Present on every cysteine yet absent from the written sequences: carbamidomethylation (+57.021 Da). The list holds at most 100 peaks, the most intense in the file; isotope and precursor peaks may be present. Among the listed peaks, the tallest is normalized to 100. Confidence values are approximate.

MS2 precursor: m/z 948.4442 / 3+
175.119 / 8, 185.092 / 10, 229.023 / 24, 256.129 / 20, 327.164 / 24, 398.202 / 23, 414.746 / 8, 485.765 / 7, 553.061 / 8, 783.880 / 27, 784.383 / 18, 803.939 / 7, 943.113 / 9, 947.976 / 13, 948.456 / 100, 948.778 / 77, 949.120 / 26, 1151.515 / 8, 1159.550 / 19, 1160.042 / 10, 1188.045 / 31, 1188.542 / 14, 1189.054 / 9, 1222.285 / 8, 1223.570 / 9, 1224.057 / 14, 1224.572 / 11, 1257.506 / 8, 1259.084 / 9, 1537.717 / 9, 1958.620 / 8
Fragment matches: 175.119 is y1 +R; 485.765 is y8(2+); 783.880 is y14(2+); 1159.550 is y23(2+); 1188.045 is y24(2+) +G; 1223.570 is y25(2+) +A; 1259.084 is y26(2+) +A; 185.092 is b2 +(ac)-AA; 256.129 is b3 +A; 327.164 is b4 +A; 398.202 is b5 +A; 784.383 is y14(2+) 13C; 1160.042 is y23(2+) 13C; 1188.542 is y24(2+) 13C; 1189.054 is y24(2+) 13C2
Best match: (ac)-AAAAAAGPSPGSGPGDSPEGPEGEAPERRR
Posterior probability: 90%
PTMs: acetylation on the N-terminus
Elemental formula: C116H183N39O45
Intensity explained: 41%
Cleavages seen: 9 of 29
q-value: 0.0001
Taxon: Homo sapiens
Neutral mass: 2842.311 Da
Order not fixed by the main ion series: A1-A2, P8-D16, S17-E22, G23-R29

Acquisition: The analysed material came from Homo sapiens. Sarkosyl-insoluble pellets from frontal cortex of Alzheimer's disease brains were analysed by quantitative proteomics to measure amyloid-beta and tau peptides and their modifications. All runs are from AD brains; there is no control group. Recorded for this sample: material: frontal cortex; clinical group: Alzheimer's disease. Proteins were cut into peptides with Lys-N. The spectra come from Orbitrap Eclipse, and fragmentation was by HCD.